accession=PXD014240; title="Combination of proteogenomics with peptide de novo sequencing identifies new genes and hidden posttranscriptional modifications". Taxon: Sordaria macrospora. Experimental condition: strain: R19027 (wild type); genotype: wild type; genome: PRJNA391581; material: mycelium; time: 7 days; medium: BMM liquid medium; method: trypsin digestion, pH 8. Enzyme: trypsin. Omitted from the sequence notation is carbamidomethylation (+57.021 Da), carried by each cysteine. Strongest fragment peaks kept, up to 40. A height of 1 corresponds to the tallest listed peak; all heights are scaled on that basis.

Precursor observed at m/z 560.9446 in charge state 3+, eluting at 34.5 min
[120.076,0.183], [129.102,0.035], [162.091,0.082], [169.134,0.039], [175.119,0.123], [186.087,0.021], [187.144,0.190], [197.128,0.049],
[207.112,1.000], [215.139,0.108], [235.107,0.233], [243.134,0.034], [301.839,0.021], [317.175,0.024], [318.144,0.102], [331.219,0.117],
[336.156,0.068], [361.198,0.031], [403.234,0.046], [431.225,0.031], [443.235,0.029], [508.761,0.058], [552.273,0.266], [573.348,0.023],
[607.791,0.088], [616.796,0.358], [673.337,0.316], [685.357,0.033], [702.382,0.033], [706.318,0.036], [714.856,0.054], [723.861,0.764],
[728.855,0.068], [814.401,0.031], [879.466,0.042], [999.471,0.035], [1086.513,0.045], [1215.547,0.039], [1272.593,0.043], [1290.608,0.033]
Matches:
- SFTLESGQEEIERR, probability 99%
Mods: none; Formula: C70H113N21O27; Explained intensity: 86%; Bond coverage: 9 of 13; Source protein: High-temperature-induced dauer-formation protein (SMACR_06534, A0A8S8ZXE5); Residues: 568-581; Protein's organism: Sordaria macrospora; Observed mass: 1679.812 Da; Residues whose order the peaks leave open: S1-F2, G7-E9, I11-E12
Matched peaks: [(207.112, "a2+"), (723.861, "y12++"), (616.796, "y10++"), (673.337, "y11++"), (552.273, "y9++"), (235.107, "b2+"), (187.144, "int TL-CO"), (175.119, "y1+"), (331.219, "y2+"), (215.139, "int TL"), (318.144, "b3-H2O+"), (607.791, "y10-H2O++"), (336.156, "b3+"), (508.761, "y8++"), (714.856, "y12-H2O++"), (197.128, "int TL-H2O"), (1086.513, "y9-NH3+"), (1215.547, "y10-NH3+"), (999.471, "y8-NH3+"), (243.134, "int LE"), (702.382, "y5+"), (685.357, "y5-NH3+"), (431.225, "b4-H2O+"), (814.401, "y6-NH3+"), (443.235, "y3-NH3+"), (573.348, "y4+"), (186.087, "int GQ")]